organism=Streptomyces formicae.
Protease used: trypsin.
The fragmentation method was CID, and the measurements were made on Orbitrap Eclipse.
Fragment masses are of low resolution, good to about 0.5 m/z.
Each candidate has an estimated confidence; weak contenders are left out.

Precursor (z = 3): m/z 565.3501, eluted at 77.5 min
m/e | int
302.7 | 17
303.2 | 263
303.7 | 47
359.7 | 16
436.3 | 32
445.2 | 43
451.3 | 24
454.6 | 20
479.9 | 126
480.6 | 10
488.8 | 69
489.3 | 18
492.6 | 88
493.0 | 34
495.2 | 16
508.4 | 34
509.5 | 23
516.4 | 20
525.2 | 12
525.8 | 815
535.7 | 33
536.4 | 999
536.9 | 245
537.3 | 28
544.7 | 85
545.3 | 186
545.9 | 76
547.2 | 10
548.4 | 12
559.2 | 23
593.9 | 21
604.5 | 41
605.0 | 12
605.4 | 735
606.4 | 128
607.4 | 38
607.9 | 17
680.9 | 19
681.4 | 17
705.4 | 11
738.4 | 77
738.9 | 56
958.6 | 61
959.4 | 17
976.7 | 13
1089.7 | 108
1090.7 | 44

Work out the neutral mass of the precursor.
Subtract 1.00728 from the m/z and multiply the result by 3: 1693.028 Da.

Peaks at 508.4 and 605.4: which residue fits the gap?
Between the peaks lies a gap of 97.0, matching proline (P), for which the residue mass is 97.1.

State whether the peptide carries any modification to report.
Affirmative: a TMTpro tag on the N-terminus and a TMTpro tag on K11.

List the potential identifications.
(tmtpro)-GLLETASLPGK(tmtpro) (fairly confident); or (tmtpro)-GLELTASLPGK(tmtpro) (doubtful)
These differ by one swap of neighbours.

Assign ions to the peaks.
y3^2 at 303.2 | b6-H2O^2 at 436.3 | b6^2 at 445.2 | y1 at 451.3 | b7-H2O^2 at 479.9 | b7^2 at 488.8 | y2 at 508.4 | b8-H2O^2 at 536.4 | b9^2 at 593.9 | y3 at 605.4 | y3 isotope at 606.4 | b7-H2O at 958.6 | b7-H2O isotope at 959.4 | b8 at 1089.7 | b8 isotope at 1090.7

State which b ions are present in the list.
b6, b7, b8 and b9.